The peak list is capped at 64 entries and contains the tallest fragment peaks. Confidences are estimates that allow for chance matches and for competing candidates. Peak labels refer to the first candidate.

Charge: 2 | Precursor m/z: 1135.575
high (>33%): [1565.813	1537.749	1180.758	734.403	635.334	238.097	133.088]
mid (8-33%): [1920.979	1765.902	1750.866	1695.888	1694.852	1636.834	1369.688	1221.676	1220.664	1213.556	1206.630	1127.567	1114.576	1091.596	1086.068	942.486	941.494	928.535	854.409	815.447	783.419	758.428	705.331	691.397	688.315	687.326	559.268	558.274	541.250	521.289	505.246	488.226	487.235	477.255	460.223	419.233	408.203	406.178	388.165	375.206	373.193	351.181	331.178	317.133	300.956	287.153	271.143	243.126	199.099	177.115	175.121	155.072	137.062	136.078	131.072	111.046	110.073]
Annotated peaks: {"136.078": "imm Y", "175.121": "y(1)", "271.143": "int NGV", "388.165": "b(4)-H2O", "406.178": "b(4)", "477.255": "a(5)", "487.235": "b(5)-H2O", "488.226": "b(5)-NH3", "505.246": "b(5)", "558.274": "b(6)-H2O", "687.326": "b(7)-H2O", "705.331": "b(7)", "758.428": "y(7)", "783.419": "y(14)++", "815.447": "y(8)", "928.535": "y(9)", "1091.596": "y(10)", "1206.630": "y(11)", "1369.688": "y(12)", "1565.813": "y(14)", "1694.852": "y(15)", "1765.902": "y(16)"}
Assignment: SFNGVAEPVYDYLGGGVQLER
How sure: confident, 99%
Modified residues: none; Monoisotopic mass: 2269.1015 Da; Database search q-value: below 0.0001; Neutral mass: 2269.135 Da

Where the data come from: Sample details: material: bacterial cells; medium: meat simulation medium; time: exponential growth phase. Peptides were generated by digestion with trypsin. Spectra from Q Exactive HF-X, fragmentation method HCD.